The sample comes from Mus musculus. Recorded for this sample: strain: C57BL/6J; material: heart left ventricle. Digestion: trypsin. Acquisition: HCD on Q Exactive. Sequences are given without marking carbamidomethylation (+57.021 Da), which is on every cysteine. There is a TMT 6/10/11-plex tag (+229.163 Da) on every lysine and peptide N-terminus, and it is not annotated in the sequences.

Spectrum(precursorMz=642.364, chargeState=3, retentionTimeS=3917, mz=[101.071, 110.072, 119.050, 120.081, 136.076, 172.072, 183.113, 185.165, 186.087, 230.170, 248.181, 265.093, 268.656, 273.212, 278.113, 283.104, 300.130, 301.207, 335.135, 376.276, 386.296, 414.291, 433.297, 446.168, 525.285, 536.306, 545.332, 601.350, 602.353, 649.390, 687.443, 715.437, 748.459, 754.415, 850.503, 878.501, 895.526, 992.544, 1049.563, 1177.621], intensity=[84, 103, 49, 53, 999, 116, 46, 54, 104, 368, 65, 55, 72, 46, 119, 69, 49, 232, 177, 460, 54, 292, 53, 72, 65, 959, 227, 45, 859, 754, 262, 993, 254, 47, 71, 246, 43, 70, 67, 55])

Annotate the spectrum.
y1 +K at 376.276 | y2 +C at 536.306 | y2^2+ at 268.656 | y3 +L at 649.390 | y4 +V at 748.459 | b1 +A at 301.207 | b2 +L at 414.291 | b3 +M at 545.332 | b4 +G at 602.353 | b5 +L at 715.437 | b6 +Y at 878.501 | b7 +N at 992.544 | b8 +G at 1049.563 | b9 +Q at 1177.621 | a1 at 273.212 | a2 at 386.296 | a5 at 687.443 | a6 at 850.503 | internal-NG at 172.072 | internal-GQ at 186.087 | internal-YN at 278.113 | internal-NGQ at 300.130 | internal-YNG at 335.135 | imm(Q) at 101.071 | imm(Y) at 136.076 | tag ion at 230.170

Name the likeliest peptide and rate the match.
{"ALMGLYNGQVLCK": "99%"}

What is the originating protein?
Trifunctional enzyme subunit alpha, mitochondrial (Hadha, Q8BMS1), residues 338 to 350.

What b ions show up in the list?
b1, b2, b3, b4, b5, b6, b7, b8 and b9.

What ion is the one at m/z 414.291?
m/z 414.291 is assigned as b2, that is, the first 2 residues (AL), charge 1+.